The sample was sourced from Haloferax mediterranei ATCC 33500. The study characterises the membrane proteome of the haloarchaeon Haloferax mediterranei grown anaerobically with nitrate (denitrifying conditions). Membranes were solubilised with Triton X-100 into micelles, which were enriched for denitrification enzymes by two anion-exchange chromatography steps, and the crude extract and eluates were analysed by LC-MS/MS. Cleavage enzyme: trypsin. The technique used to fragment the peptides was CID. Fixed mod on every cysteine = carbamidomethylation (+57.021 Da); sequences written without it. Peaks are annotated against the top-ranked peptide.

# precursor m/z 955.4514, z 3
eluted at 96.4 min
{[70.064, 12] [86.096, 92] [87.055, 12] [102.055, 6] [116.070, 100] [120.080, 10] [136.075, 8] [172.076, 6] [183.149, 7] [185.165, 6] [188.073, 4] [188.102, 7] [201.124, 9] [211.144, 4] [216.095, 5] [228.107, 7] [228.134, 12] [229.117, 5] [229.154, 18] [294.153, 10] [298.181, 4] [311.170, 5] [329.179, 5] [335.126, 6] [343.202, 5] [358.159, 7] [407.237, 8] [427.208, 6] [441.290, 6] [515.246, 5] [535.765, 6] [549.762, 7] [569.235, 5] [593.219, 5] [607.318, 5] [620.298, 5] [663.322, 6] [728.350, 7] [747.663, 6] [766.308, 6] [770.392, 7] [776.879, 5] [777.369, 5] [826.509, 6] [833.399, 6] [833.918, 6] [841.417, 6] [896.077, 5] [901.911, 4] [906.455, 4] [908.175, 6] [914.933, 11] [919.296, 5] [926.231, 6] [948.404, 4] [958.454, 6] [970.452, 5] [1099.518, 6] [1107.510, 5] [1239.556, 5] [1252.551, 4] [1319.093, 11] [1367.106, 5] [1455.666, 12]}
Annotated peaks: imm P (70.064) | imm L/I (86.096) | imm N (87.055) | imm E (102.055) | y(1) (116.070) | imm F (120.080) | imm Y (136.075) | int TN-CO (188.102) | int LD-CO (201.124) | y(2)-H2O (211.144) | int TN (216.095) | int NL (228.134) | int LD (229.117) | y(2) (229.154) | b(3) (294.153) | int TNL-H2O (311.170) | int TNL (329.179) | y(3) (343.202) | int LDE (358.159) | b(4) (407.237) | b(10)++ (549.762) | b(6) (607.318) | b(13)++ (728.350) | b(7) (770.392) | b(14)++ (776.879) | y(7) (777.369) | b(15)++ (833.399) | b(8) (841.417) | b(16)++ (914.933) | b(17)++ (958.454) | b(9) (970.452) | b(23)-H2O++ (1252.551) | b(13) (1455.666)
Assignment: GVHIAEYAEQLDEPLYSGDFDATNLP [99%]
PTMs: none; Share of listed intensity explained: 71%; From protein: Large ribosomal subunit protein uL18 (rpl18, P50561); Organism: Haloferax mediterranei; Neutral mass: 2863.332 Da; Specificity: one end was not made by the enzyme